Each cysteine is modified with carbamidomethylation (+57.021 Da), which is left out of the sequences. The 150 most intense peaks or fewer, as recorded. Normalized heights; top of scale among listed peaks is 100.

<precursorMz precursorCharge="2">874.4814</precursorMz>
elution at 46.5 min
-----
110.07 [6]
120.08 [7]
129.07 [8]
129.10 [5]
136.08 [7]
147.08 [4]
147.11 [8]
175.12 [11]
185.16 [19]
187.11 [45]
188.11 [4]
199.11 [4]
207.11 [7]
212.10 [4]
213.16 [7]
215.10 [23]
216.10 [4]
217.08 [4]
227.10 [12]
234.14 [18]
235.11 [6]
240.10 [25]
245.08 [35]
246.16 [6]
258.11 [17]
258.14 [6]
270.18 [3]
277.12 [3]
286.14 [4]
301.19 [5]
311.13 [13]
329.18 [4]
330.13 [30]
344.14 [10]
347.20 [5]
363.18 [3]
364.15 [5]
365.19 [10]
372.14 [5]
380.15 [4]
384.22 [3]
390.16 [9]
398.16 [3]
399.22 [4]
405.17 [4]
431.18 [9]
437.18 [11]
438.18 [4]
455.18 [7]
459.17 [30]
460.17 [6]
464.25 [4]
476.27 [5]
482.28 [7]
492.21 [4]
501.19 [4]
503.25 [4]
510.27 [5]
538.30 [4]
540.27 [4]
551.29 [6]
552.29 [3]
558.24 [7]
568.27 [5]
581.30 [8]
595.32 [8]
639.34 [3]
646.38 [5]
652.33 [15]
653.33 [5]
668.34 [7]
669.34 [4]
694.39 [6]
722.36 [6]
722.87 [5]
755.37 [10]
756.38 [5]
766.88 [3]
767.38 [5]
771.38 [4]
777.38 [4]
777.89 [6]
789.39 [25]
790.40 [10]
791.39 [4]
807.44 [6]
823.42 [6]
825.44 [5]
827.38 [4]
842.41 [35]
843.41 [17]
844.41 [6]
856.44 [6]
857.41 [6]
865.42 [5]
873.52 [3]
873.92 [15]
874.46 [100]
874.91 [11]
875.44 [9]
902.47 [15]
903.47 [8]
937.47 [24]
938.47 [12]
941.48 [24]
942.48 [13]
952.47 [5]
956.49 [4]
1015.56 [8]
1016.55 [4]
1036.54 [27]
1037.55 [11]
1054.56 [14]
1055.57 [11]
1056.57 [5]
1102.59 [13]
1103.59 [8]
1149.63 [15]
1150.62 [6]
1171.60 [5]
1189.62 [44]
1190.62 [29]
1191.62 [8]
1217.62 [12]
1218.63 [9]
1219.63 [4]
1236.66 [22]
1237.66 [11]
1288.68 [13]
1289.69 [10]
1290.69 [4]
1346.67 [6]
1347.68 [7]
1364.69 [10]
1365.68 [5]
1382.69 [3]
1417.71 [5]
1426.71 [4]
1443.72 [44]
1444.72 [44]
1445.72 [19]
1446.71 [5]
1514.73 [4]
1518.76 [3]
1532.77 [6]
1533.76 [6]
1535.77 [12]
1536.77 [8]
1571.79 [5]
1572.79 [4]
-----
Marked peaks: 175.12: y1 | 246.16: y2 | 347.20: y3 | 510.27: y4 | 581.30: y5 | 694.39: y6 | 937.47: y8 | 1036.54: y9 | 1149.63: y10 | 1236.66: y11 | 1535.77: y14 | 213.16: b2 | 270.18: b3 | 384.22: b4 | 1054.56: b10 | 1347.68: y12-NH3 | 1518.76: y14-NH3 | 185.16: a2 | 136.08: immonium Y | 938.47: y8 isotope | 1037.55: y9 isotope | 1055.57: b10 isotope | 1056.57: b10 2nd isotope | 1237.66: y11 isotope | 1536.77: y14 isotope
Peptide matches:
1. VIGNQSLVNELAYTAR - fairly confident, 90%
Modifications: none; Chemical formula: C76H126N22O25; Calculated monoisotopic mass: 1746.9264 Da; Precursor error: +12.5 ppm; Explained intensity: 17%; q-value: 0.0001
Probable second peptide in the scan: DVDEVSSLLHTSVMSK [z=2] - 147.11: y1 | 215.10: b2 | 234.14: y2 | 330.13: b3 | 365.19: y3 | 459.17: b4 | 558.24: b5 | 652.33: y6 | 789.39: y7 | 902.47: y8 | 1015.56: y9 | 1102.59: y10 | 1189.62: y11 | 1288.68: y12

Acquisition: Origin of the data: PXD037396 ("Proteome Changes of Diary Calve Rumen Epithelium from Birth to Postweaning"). Sample species: Bos taurus. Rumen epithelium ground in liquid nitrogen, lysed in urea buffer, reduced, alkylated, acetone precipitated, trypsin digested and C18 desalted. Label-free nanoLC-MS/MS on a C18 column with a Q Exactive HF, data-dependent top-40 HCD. Recorded for this sample: strain: Holstein; material: rumen epithelium. The proteins were cleaved with trypsin. Instrument: Q Exactive HF, HCD.